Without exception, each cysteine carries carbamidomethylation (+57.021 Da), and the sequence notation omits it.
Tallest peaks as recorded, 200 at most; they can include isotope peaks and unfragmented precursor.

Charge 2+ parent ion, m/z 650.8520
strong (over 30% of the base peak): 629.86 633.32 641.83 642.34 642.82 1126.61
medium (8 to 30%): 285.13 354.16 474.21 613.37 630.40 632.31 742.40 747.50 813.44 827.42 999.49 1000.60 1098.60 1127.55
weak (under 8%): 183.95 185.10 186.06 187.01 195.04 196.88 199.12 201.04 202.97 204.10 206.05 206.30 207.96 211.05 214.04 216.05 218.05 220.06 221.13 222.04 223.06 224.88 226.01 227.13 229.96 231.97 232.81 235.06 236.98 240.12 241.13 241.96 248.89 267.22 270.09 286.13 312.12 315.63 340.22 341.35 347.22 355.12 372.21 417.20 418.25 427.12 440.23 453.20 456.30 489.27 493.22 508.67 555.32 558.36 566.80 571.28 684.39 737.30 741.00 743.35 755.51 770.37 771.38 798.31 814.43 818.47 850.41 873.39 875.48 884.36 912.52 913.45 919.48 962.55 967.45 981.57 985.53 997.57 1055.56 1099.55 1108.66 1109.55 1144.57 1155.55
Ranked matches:
1) NAVSVAERGLER (prob. 99%)
PTMs: none | Molecular formula: C53H93N19O19 | Precursor error: -0.0 ppm | Share of listed intensity explained: 55% | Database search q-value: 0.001 | Order not shown by the fragments: N1-A2, V5-E7
Ions assigned: b3-H2O (267.22) | b3 (285.13) | b4-H2O (354.16) | b4 (372.21) | y3 (417.20) | b5-H2O (453.20) | y4 (474.21) | y10++ (558.36) | y5-NH3 (613.37) | y5 (630.40) | p-H2O++ (641.83) | p-NH3++ (642.82) | y6-NH3 (742.40) | y6-NH3 iso1 (743.35) | y7-NH3 (813.44) | y7-NH3 iso1 (814.43) | b8 (827.42) | b9 (884.36) | y8-NH3 (912.52) | y8-NH3 iso1 (913.45) | b10 (997.57) | y9-NH3 (999.49) | y9-NH3 iso1 (1000.60) | y10-NH3 or a11 (1098.60) | b11-NH3 (1109.55) | b11 (1126.61) | b11 iso1 (1127.55)

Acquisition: Biological source: Acidithiobacillus caldus. Part of a biomining project studying planktonic and mineral-attached (biofilm) cells of acidophilic bacteria during chalcopyrite bioleaching, alone or in combinations and inoculation orders. This dataset holds proteomes of planktonic Acidithiobacillus caldus cells. Recorded for this sample: material: planktonic cells. Proteolysis was carried out with trypsin. Measured on LTQ Orbitrap Elite. Fragment m/z values are accurate only to about 0.5.